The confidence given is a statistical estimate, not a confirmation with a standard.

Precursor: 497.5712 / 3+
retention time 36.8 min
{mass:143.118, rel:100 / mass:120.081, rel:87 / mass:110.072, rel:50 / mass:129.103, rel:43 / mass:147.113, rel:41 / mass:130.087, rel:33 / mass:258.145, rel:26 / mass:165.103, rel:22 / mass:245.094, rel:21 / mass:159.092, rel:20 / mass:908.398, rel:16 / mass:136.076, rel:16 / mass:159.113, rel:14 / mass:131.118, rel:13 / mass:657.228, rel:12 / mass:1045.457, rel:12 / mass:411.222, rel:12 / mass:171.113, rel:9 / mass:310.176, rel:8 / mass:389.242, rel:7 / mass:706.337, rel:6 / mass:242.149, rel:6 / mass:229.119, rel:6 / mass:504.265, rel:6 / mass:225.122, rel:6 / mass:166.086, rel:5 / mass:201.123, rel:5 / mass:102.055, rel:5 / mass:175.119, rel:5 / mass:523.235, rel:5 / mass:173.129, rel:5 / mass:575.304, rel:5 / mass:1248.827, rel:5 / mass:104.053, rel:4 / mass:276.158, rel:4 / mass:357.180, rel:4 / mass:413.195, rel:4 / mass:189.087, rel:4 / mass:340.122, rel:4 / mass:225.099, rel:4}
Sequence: AVFQHSDMADLEK
Conf.: very strong
Alternative assignments: none
Calculated mass: 1489.6871 Da | Explained intensity: 73% | Cleavages seen: 9 of 12 | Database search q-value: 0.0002 | Source protein: 8-amino-7-ketopelargonate synthase (TPE_1885, S6A8S9) | Position in protein: 145-157
Ion assignments: 102.055 [imm. E], 104.053 [imm. M], 110.072 [imm. H], 120.081 [imm. F], 129.103 [y1-H2O], 130.087 [y1-NH3], 143.118 [a2], 147.113 [y1], 171.113 [b2], 201.123 [int DL-CO], 225.099 [int HS], 229.119 [int DL], 258.145 [y2-H2O], 276.158 [y2], 340.122 [int HSD], 389.242 [y3], 413.195 [int FQH], 504.265 [y4], 523.235 [y9²⁺], 575.304 [y5], 706.337 [y6], 908.398 [y8], 1045.457 [y9]

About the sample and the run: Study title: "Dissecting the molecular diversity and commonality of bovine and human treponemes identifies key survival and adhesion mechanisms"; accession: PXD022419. The sample: organism: Treponema pedis; material: cell pellet. The peptides result from digestion with trypsin. Data were collected on Q Exactive.